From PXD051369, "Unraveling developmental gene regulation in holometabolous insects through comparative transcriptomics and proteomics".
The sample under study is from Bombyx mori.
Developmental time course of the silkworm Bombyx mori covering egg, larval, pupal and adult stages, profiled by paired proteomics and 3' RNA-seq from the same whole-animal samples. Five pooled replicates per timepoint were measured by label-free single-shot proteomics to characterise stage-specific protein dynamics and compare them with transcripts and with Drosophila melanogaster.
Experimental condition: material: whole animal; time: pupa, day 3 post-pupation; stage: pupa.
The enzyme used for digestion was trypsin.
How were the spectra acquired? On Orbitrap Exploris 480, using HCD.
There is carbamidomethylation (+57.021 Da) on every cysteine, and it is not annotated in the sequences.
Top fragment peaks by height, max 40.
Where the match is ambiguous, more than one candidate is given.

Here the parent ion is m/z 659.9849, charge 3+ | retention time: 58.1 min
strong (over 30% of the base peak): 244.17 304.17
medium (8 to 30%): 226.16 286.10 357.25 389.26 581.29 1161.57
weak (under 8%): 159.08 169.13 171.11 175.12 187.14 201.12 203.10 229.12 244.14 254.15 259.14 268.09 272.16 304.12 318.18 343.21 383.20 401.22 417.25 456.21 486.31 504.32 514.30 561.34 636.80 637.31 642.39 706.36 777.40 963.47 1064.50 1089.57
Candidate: DSTIGLTEPTGEAPHEPAR 0.90
Elemental formula: C83H132N24O32
Monoisotopic mass: 1976.9439 Da
Backbone bonds with an ion: 6 of 18
Source protein: Transferrin-like domain-containing protein (A0A8R2AJ17)
Organism: Bombyx mori
Neutral mass: 1976.933 Da
Stretches of unproven order: D1-E8, P9-T10, G11-E12, P14-E16, P17-A18
Fragment matches: 175.12 is y1 | 343.21 is y3 | 706.36 is y6 | 777.40 is y7 | 963.47 is y9 | 1161.57 is y11 | 581.29 is y11(2+) | 636.80 is y12-H2O(2+) | 286.10 is b3-H2O | 456.21 is b5-H2O | 254.15 is internal-TIG-H2O | 272.16 is internal-TIG